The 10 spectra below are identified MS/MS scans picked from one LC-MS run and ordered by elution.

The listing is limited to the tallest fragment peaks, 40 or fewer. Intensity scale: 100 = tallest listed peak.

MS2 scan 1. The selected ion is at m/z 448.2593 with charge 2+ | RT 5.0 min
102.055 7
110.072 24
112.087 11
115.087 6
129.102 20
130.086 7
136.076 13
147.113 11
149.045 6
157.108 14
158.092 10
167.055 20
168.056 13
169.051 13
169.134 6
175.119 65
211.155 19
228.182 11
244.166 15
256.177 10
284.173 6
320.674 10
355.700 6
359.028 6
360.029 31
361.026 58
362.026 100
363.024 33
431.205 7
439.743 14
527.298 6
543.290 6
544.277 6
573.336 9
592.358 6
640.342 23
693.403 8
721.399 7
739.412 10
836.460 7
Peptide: RVPPAAER
Match confidence: 0.99
Other candidates: none
PTMs: none; Chemical formula: C38H66N14O11; Intensity explained: 32%; Taxon: Chlamydomonas reinhardtii; Residues the ladder does not order: P4-A6
Labelled peaks: 102.06 imm. E, 112.09 imm. R-NH3, 157.11 y1-H2O, 158.09 y1-NH3, 175.12 y1, 228.18 a2, 256.18 b2, 320.67 y6^2, 439.74 prec-NH3^2, 543.29 y5, 592.36 b6, 640.34 y6, 693.40 a7, 721.40 b7, 739.41 y7

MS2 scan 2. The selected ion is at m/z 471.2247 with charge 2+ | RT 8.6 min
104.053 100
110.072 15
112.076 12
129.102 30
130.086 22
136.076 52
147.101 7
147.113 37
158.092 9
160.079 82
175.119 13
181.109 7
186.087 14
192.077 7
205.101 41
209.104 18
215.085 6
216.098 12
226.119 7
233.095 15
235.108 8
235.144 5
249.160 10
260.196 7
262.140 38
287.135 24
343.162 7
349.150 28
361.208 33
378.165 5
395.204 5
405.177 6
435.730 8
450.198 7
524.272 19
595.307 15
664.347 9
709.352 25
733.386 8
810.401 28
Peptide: MTNAYVDK
Match confidence: 0.99
Other candidates: none
PTMs: none; Chemical formula: C40H64N10O14S; Intensity explained: 71%; Taxon: Chlamydomonas reinhardtii; Residues the ladder does not order: none
Labelled peaks: 104.05 imm. M, 129.10 y1-H2O, 130.09 y1-NH3, 136.08 imm. Y, 147.11 y1, 158.09 internal-NA-CO, 186.09 internal-NA, 205.10 a2, 215.09 b2-H2O, 216.10 internal-TN, 233.10 b2, 235.11 internal-AY, 262.14 y2, 287.14 internal-TNA, 349.15 internal-NAY, 361.21 y3, 378.17 internal-YVD, 450.20 internal-TNAY, 524.27 y4, 595.31 y5, 709.35 y6, 810.40 y7

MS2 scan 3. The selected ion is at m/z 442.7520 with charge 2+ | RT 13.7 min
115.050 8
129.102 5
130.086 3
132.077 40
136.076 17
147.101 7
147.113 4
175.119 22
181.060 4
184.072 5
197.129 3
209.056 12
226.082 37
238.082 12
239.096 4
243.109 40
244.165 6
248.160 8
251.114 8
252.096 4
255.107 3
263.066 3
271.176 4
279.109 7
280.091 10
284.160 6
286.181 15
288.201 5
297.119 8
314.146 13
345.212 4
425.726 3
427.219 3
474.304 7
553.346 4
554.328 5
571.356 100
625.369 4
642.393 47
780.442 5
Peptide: NQAPSVLR
Match confidence: 0.99
Other candidates: none
PTMs: none; Chemical formula: C37H65N13O12; Intensity explained: 63%; Taxon: Chlamydomonas reinhardtii; Residues the ladder does not order: N1-Q2, S5-V6
Labelled peaks: 175.12 y1, 226.08 b2-NH3, 243.11 b2, 271.18 y2-NH3, 284.16 internal-PSV, 286.18 y5^2, 288.20 y2, 297.12 b3-NH3, 314.15 b3, 474.30 y4, 553.35 y5-H2O, 554.33 y5-NH3, 571.36 y5, 625.37 y6-NH3, 642.39 y6

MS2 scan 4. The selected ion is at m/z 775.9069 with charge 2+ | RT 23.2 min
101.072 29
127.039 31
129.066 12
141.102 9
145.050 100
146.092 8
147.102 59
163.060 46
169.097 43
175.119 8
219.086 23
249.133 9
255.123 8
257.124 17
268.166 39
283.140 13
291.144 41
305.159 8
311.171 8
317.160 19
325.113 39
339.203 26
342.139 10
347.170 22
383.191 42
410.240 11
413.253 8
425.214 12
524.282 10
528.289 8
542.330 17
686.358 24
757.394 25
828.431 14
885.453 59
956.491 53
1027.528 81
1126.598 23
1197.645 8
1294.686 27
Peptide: AGQPAVAAGAAGTGPAGAR
Match confidence: 0.99
Other candidates: none
PTMs: none; Chemical formula: C64H107N23O22; Intensity explained: 47%; Taxon: Chlamydomonas reinhardtii; Residues the ladder does not order: A1-G2, P4-A5, G12-T13, G14-A18
Labelled peaks: 101.07 a2, 129.07 b2, 175.12 y1, 257.12 b3, 268.17 internal-PAV, 283.14 internal-GQP, 339.20 internal-PAVA, 410.24 internal-PAVAA, 425.21 b5, 524.28 b6, 528.29 y6, 686.36 y8, 757.39 y9, 828.43 y10, 885.45 y11, 956.49 y12, 1027.53 y13, 1126.60 y14, 1294.69 y16

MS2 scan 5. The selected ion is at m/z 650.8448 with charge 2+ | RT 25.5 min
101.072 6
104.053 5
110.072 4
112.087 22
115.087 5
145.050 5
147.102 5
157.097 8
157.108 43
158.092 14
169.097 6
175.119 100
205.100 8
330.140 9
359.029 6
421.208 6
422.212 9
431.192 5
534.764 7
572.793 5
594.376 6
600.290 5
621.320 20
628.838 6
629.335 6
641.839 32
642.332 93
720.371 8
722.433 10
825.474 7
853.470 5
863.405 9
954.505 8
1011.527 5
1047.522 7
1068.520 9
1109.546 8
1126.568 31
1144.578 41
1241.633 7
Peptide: RPALGVQMTGDR
Match confidence: 0.99
Other candidates: none
PTMs: none; Chemical formula: C53H93N19O17S; Intensity explained: 81%; Taxon: Chlamydomonas reinhardtii; Residues the ladder does not order: A3-L4, G5-V6
Labelled peaks: 101.07 imm. Q, 104.05 imm. M, 112.09 imm. R-NH3, 157.10 internal-GV, 157.11 y1-H2O, 158.09 y1-NH3, 169.10 internal-PA, 175.12 y1, 330.14 y3-NH3, 431.19 y4-NH3, 572.79 y11^2, 594.38 b6, 641.84 prec-H2O^2, 642.33 prec-NH3^2, 722.43 b7, 825.47 a8, 853.47 b8, 863.41 y8, 954.51 b9, 1011.53 b10, 1047.52 y10, 1109.55 b11-NH3, 1126.57 b11, 1144.58 y11

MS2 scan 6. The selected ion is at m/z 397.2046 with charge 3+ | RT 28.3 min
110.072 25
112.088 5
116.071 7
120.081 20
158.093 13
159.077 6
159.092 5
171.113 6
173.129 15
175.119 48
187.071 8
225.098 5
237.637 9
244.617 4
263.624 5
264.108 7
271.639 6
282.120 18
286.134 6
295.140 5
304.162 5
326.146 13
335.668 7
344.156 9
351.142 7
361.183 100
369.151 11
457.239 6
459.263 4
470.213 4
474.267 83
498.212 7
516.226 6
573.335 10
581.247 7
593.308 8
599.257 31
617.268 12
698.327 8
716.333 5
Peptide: SGHSFTVLGER
Match confidence: 0.99
Other candidates: none
PTMs: none; Chemical formula: C51H80N16O17; Intensity explained: 83%; Residues the ladder does not order: S1-H3
Labelled peaks: 110.07 imm. H, 112.09 imm. R-NH3, 120.08 imm. F, 158.09 y1-NH3, 159.08 internal-GE-CO, 171.11 internal-LG, 175.12 y1, 187.07 internal-GE, 225.10 internal-HS, 237.64 y4^2, 264.11 b3-H2O, 282.12 b3, 304.16 y2, 344.16 y3-NH3, 351.14 b4-H2O, 361.18 y3, 369.15 b4, 457.24 y4-NH3, 474.27 y4, 498.21 b5-H2O, 516.23 b5, 573.34 y5, 599.26 b6-H2O, 617.27 b6, 698.33 b7-H2O, 716.33 b7

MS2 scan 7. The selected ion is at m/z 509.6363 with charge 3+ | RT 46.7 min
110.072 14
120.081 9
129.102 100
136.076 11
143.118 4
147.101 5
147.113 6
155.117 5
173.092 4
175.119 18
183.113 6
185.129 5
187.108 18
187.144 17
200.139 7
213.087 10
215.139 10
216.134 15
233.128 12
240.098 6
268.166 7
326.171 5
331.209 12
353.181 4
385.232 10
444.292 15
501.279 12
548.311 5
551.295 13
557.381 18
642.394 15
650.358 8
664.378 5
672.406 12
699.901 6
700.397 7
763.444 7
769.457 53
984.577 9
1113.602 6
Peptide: KATIESKPDILGVR
Match confidence: 0.99
Other candidates: none
PTMs: none; Chemical formula: C67H119N19O21; Intensity explained: 36%; Taxon: Chlamydomonas reinhardtii; Residues the ladder does not order: T3-E5, S6-K7, G12-V13
Labelled peaks: 175.12 y1, 183.11 b2-NH3, 200.14 b2, 326.17 internal-PDI, 331.21 y3, 385.23 y7^2, 444.29 y4, 548.31 y10-H2O^2, 557.38 y5, 664.38 y12^2, 672.41 y6, 699.90 y13^2, 700.40 y13^2 13C, 769.46 y7, 984.58 y9

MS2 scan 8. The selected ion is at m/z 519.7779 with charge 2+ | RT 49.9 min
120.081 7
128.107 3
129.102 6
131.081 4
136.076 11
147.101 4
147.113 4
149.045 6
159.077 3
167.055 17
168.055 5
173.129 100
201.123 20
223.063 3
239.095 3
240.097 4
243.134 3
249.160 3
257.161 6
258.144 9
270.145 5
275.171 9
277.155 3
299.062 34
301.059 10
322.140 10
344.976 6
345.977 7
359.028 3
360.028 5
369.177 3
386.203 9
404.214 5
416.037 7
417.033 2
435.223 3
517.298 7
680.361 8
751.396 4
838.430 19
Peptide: SLSAYLEQK
Match confidence: 0.99
Other candidates: none
PTMs: none; Chemical formula: C46H75N11O16; Intensity explained: 66%; Taxon: Chlamydomonas reinhardtii; Residues the ladder does not order: S1-L2
Labelled peaks: 129.10 y1-H2O, 131.08 internal-SA-CO, 136.08 imm. Y, 147.11 y1, 159.08 internal-SA, 173.13 a2, 201.12 b2, 243.13 internal-LE, 249.16 internal-YL-CO, 257.16 y2-H2O, 258.14 y2-NH3, 270.15 b3-H2O, 275.17 y2, 277.16 internal-YL, 322.14 internal-SAY, 386.20 y3-H2O, 404.21 y3, 435.22 internal-LSAY, 517.30 y4, 680.36 y5, 751.40 y6, 838.43 y7

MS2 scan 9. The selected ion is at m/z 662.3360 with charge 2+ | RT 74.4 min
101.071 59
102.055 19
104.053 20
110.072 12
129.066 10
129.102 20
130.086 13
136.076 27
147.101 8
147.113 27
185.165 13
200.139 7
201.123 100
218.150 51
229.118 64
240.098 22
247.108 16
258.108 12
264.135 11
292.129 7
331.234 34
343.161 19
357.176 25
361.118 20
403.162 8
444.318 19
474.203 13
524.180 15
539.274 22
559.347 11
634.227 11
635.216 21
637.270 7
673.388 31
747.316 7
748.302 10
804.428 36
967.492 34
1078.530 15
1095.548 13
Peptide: VEQYMNDIIAK
Match confidence: 0.99
Other candidates: none
PTMs: none; Chemical formula: C58H94N14O19S; Intensity explained: 88%; Residues the ladder does not order: V1-E2
Labelled peaks: 101.07 imm. Q, 102.06 imm. E, 104.05 imm. M, 129.10 y1-H2O, 130.09 y1-NH3, 136.08 imm. Y, 147.11 y1, 200.14 y2-H2O, 201.12 a2, 218.15 y2, 229.12 b2, 240.10 internal-EQ-H2O, 258.11 internal-EQ, 264.14 internal-QY-CO, 292.13 internal-QY, 331.23 y3, 343.16 internal-NDI, 357.18 b3, 361.12 internal-MND, 444.32 y4, 474.20 internal-MNDI, 524.18 internal-YMND, 539.27 y9-H2O^2, 559.35 y5, 673.39 y6, 747.32 b6-H2O, 748.30 b6-NH3, 804.43 y7, 967.49 y8, 1078.53 y9-NH3, 1095.55 y9

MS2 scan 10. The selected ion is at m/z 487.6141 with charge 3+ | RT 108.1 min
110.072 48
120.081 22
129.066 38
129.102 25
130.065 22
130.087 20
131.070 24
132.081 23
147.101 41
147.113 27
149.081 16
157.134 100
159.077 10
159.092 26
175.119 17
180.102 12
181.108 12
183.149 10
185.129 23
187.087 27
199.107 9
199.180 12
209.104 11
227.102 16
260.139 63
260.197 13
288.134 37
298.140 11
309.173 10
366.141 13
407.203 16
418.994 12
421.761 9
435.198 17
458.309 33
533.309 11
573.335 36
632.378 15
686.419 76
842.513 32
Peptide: ALPEAHPLVWSLK
Match confidence: 0.99
Other candidates: none
PTMs: none; Chemical formula: C70H109N17O17; Intensity explained: 38%; Residues the ladder does not order: A1-L2, P3-H6, P7-L8, W10-S11
Labelled peaks: 110.07 imm. H, 129.10 y1-H2O, 130.09 y1-NH3, 147.11 y1, 157.13 a2, 159.09 imm. W, 185.13 b2, 260.20 y2, 298.14 internal-PEA, 421.76 y7^2, 435.20 internal-PEAH, 533.31 y4, 632.38 y5, 842.51 y7

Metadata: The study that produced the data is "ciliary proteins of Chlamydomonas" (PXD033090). Derived from Chlamydomonas reinhardtii. Cilia isolated by pH shock deciliation and sucrose gradient; RIPA lysis, acetone precipitation, reduction/alkylation, trypsin digestion in SDC; nano-LC C18 (EASY-nLC1200) on Q Exactive HF-X, DDA top 20 HCD; label-free quantification. Sample conditions: strain: 21gr (CC-1690, mt+); genotype: wild type; material: cilia. Enzyme used for proteolysis: trypsin. The experiment used HCD for fragmentation.